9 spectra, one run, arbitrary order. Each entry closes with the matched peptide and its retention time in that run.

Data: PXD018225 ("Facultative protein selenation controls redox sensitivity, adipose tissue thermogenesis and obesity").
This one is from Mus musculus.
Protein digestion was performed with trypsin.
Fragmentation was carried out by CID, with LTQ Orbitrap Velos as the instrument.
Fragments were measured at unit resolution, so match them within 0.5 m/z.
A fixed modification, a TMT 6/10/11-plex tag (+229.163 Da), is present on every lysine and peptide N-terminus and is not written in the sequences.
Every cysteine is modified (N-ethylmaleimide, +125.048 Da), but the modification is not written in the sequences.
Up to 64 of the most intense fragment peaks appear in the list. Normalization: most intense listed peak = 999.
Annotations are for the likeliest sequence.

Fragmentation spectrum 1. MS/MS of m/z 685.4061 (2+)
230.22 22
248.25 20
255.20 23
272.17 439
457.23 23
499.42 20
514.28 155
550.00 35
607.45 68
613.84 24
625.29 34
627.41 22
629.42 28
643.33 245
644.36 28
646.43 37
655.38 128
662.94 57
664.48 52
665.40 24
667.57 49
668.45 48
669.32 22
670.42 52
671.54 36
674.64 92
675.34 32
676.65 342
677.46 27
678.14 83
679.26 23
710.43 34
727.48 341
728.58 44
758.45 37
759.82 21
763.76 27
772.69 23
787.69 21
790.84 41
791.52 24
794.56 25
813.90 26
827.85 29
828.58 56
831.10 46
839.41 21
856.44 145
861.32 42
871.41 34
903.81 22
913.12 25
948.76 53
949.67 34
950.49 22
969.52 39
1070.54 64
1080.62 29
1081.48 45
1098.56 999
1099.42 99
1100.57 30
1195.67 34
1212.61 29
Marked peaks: y2 at 272.17, y4 at 514.28, y5 at 643.33, y6 at 758.45, y7 at 871.41, b2 at 499.42, b4 at 727.48, b5 at 856.44, b6 at 969.52, b7 at 1098.56, b8 at 1195.67, y2-NH3 at 255.20, y5-H2O at 625.29, b4-NH3 at 710.43, b5-NH3 at 839.41, b7-H2O at 1080.62, precursor-H2O^2 at 676.65, y5+i at 644.36, b4+i at 728.58, b7+i at 1099.42
Best match: IRIDELEPR
Confidence: firm
tR = 29.1 min

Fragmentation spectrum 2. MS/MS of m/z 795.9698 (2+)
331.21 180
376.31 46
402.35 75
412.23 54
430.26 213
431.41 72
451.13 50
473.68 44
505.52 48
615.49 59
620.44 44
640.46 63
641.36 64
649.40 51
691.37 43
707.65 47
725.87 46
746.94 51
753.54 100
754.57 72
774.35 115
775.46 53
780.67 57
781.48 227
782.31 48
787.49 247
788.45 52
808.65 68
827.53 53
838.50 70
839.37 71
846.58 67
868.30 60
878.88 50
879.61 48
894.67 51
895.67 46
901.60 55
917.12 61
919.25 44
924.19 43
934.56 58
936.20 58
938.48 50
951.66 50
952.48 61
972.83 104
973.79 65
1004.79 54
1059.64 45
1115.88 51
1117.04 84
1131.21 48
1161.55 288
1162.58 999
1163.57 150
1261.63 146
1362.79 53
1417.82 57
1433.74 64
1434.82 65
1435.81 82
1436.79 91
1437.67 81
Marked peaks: y5 at 620.44, y6 at 691.37, y7 at 838.50, y8 at 951.66, y10 at 1161.55, b1 at 331.21, b2 at 430.26, b4 at 640.46, b5 at 753.54, y8-NH3 at 934.56, b2-H2O at 412.23, b2+i at 431.41
Best match: TVPLLFASMVQR
Confidence: firm
tR = 89.9 min

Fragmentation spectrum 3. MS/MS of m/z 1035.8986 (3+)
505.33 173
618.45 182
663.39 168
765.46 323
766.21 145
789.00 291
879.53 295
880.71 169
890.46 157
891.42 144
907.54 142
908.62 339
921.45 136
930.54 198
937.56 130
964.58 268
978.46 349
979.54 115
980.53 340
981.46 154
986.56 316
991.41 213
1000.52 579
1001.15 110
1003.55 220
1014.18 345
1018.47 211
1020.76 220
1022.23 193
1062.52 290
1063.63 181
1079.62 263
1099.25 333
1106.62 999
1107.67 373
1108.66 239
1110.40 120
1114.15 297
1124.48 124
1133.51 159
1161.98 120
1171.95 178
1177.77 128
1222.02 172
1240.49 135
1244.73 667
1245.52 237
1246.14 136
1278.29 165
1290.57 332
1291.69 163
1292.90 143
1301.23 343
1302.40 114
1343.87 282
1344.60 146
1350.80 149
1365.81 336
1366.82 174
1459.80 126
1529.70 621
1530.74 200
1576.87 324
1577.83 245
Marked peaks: y2 at 505.33, y3 at 618.45, y4 at 765.46, y5 at 879.53, y6 at 980.53, y7 at 1079.62, y12 at 1576.87, y12^2 at 789.00, y15^2 at 908.62, y17^2 at 1000.52, y21^2 at 1222.02, b5 at 663.39, b7 at 907.54, b8 at 978.46, b9 at 1106.62, b11 at 1290.57, b14 at 1529.70, b18^2 at 964.58, b19^2 at 1014.18, b21^2 at 1114.15, b23^2 at 1244.73, b24^2 at 1301.23, b25^2 at 1365.81, y5+i at 880.71, b8+i at 979.54, y6+i at 981.46, b9+i at 1107.67, b14+i at 1530.74, y12+i at 1577.83
Best match: SGTSTPFAQPSPAAPGMLVVTNFLEK
Confidence: firm
tR = 125.8 min

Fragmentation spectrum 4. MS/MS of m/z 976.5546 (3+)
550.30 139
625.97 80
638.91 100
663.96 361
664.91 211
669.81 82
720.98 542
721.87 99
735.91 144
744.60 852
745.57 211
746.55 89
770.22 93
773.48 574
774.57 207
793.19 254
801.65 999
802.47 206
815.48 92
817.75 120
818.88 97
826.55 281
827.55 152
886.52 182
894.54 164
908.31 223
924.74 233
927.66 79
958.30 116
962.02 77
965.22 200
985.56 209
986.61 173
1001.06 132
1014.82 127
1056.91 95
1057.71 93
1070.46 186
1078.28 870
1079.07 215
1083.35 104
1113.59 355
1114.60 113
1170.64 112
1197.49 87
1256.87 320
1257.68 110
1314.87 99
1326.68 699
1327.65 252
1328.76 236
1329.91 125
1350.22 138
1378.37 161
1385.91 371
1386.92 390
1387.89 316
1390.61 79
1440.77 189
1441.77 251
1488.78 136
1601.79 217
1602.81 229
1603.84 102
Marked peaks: y4 at 815.48, y6 at 985.56, y7 at 1113.59, y8^2 at 638.91, y9 at 1390.61, y10^2 at 744.60, y11 at 1601.79, y11^2 at 801.65, y16^2 at 1078.28, y17^2 at 1256.87, b2 at 773.48, b7 at 1326.68, b7^2 at 663.96, b8 at 1440.77, b8^2 at 720.98, b10^2 at 826.55, b14^2 at 1056.91, b2+i at 774.57, y7+i at 1114.60, b7+i at 1327.65, y11+i at 1602.81
Best match: WKPPMIDNPNYQGIWKPR
Confidence: firm
tR = 58.1 min

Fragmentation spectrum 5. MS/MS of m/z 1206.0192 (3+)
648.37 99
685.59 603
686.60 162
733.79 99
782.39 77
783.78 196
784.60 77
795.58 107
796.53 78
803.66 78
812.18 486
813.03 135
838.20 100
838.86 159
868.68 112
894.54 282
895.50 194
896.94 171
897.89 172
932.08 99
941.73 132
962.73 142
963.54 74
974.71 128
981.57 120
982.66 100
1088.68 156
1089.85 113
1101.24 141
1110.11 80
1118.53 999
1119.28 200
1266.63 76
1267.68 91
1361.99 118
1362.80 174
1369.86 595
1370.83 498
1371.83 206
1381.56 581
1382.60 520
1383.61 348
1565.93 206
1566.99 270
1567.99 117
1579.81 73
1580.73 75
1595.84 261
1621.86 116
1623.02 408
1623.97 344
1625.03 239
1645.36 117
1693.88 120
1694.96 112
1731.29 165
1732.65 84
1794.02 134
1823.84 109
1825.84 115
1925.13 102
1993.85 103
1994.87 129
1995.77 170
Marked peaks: y5 at 974.71, y6 at 1088.68, y9 at 1369.86, y9^2 at 685.59, y11 at 1565.93, y12 at 1623.02, y12^2 at 812.18, y13^2 at 868.68, y14^2 at 896.94, y15^2 at 962.73, y18^2 at 1118.53, y22^2 at 1361.99, b4 at 648.37, b5 at 795.58, b6 at 894.54, b7 at 981.57, b9 at 1266.63, b10 at 1381.56, b12 at 1579.81, b14 at 1823.84, b16 at 1993.85, y18-NH3^2 at 1110.11, b15-H2O^2 at 932.08, b6+i at 895.50, y6+i at 1089.85, y9+i at 1370.83, b10+i at 1382.60, b12+i at 1580.73, y12+i at 1623.97, b16+i at 1994.87
Best match: VVGYFVSGCDPTIMGIGPVPAINGALKK
Confidence: firm
tR = 136.1 min

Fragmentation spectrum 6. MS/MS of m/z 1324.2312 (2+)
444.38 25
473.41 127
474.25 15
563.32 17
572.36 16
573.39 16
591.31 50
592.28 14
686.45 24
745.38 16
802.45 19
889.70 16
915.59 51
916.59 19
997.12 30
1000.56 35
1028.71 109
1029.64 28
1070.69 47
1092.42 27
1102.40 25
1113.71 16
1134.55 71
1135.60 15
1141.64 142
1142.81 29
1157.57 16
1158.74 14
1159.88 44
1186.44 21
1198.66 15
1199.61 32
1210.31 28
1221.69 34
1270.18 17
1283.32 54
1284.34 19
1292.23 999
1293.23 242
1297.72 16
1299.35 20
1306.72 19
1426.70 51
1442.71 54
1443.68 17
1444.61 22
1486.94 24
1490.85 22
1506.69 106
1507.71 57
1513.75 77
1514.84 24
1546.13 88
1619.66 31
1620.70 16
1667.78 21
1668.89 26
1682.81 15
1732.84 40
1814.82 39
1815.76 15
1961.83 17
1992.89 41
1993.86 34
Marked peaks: y2 at 473.41, y3 at 572.36, y4 at 686.45, y8 at 1134.55, y9 at 1221.69, y11 at 1506.69, y12 at 1619.66, y13 at 1732.84, b2 at 444.38, b3 at 591.31, b5 at 745.38, b6 at 802.45, b7 at 915.59, b8 at 1028.71, b9 at 1141.64, b10 at 1198.66, b11 at 1426.70, b12 at 1513.75, b14 at 1667.78, b15 at 1814.82, a3 at 563.32, a8 at 1000.56, y2+i at 474.25, b3+i at 592.28, b7+i at 916.59, b8+i at 1029.64, y8+i at 1135.60, b9+i at 1142.81, y11+i at 1507.71, b12+i at 1514.84, y12+i at 1620.70, b14+i at 1668.89, b15+i at 1815.76
Best match: LTFPGGLLIGCSPGFM[+15.9949]NVPK
Confidence: firm
tR = 137.8 min

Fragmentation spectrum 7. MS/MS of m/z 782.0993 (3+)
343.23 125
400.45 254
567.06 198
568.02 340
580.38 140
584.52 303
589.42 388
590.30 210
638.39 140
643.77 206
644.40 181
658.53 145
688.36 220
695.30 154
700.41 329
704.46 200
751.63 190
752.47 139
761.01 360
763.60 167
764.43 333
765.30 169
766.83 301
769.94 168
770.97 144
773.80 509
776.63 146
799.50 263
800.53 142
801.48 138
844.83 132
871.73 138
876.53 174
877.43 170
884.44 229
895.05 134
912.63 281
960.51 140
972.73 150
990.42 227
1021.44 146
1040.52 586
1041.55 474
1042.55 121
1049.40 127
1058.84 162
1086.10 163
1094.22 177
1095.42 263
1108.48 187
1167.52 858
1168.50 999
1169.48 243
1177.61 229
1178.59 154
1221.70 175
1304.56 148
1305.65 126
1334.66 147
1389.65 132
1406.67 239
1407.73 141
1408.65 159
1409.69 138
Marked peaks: y8 at 884.44, y10 at 1167.52, y10^2 at 584.52, y11 at 1304.56, y13^2 at 773.80, b1 at 343.23, b5 at 700.41, b6 at 799.50, b7 at 912.63, b8 at 1040.52, b9 at 1177.61, b9^2 at 589.42, b13^2 at 844.83, b16^2 at 972.73, b17^2 at 1021.44, y13-H2O^2 at 764.43, b9-H2O^2 at 580.38, b6+i at 800.53, b8+i at 1041.55, b9+i at 1178.59, y11+i at 1305.65
Best match: LSAAQVLQHPWVQGQAPER
Confidence: firm
tR = 44.7 min

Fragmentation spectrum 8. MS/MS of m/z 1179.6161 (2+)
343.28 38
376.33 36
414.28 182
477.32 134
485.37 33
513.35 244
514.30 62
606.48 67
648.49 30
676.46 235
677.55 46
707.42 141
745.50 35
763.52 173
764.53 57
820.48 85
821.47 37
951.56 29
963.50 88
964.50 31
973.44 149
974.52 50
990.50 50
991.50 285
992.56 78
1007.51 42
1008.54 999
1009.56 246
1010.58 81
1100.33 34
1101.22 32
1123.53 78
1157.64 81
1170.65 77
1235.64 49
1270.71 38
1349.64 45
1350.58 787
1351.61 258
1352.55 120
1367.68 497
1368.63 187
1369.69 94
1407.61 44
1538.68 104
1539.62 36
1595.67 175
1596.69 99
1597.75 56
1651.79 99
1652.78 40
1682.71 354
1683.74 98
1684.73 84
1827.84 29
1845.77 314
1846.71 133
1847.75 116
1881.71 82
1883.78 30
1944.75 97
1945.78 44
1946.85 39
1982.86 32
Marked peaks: y1 at 376.33, y2 at 477.32, y3 at 606.48, y4 at 707.42, y5 at 820.48, y6 at 951.56, y7 at 1008.54, y8 at 1123.53, y9 at 1270.71, y10 at 1367.68, y11 at 1595.67, y12 at 1682.71, y13 at 1845.77, y14 at 1944.75, b1 at 343.28, b2 at 414.28, b3 at 513.35, b4 at 676.46, b5 at 763.52, b6 at 991.50, b8 at 1235.64, b9 at 1350.58, b10 at 1407.61, b11 at 1538.68, b12 at 1651.79, b15 at 1982.86, y7-H2O at 990.50, y10-H2O at 1349.64, y13-H2O at 1827.84, b5-H2O at 745.50, b6-H2O at 973.44, a3 at 485.37, a4 at 648.49, a6 at 963.50, precursor-H2O^2 at 1170.65, b3+i at 514.30, b4+i at 677.55, b5+i at 764.53, y5+i at 821.47, b6-H2O+i at 974.52, b6+i at 992.56, y7+i at 1009.56, b9+i at 1351.61, y10+i at 1368.63, b11+i at 1539.62, y11+i at 1596.69, b12+i at 1652.78, y12+i at 1683.74, y13+i at 1846.71, y14+i at 1945.78
Best match: IAVYSCPFDGMITETK
Confidence: firm
tR = 100.5 min

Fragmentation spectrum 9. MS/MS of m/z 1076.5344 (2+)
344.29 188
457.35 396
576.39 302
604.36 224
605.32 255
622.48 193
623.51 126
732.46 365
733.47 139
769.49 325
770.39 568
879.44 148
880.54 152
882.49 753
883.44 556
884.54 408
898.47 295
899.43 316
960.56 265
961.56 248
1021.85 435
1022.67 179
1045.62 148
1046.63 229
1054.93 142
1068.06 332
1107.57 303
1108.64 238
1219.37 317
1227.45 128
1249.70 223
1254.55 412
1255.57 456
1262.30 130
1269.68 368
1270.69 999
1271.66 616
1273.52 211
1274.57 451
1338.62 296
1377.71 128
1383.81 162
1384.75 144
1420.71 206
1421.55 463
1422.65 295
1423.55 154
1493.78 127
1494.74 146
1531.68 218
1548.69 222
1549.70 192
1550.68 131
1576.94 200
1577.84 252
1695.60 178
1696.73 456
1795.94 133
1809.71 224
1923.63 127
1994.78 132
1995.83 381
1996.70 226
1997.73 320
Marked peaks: y8 at 898.47, y9 at 1045.62, y10 at 1273.52, y11 at 1420.71, y12 at 1548.69, b1 at 344.29, b2 at 457.35, b3 at 604.36, b4 at 732.46, b5 at 879.44, b6 at 1107.57, b7 at 1254.55, b10 at 1493.78, y8-H2O at 880.54, y12-NH3 at 1531.68, a3 at 576.39, b4+i at 733.47, b6+i at 1108.64, b10+i at 1494.74, y12+i at 1549.70
Best match: NLFQFCFPAAYYASR
Confidence: firm
tR = 119.5 min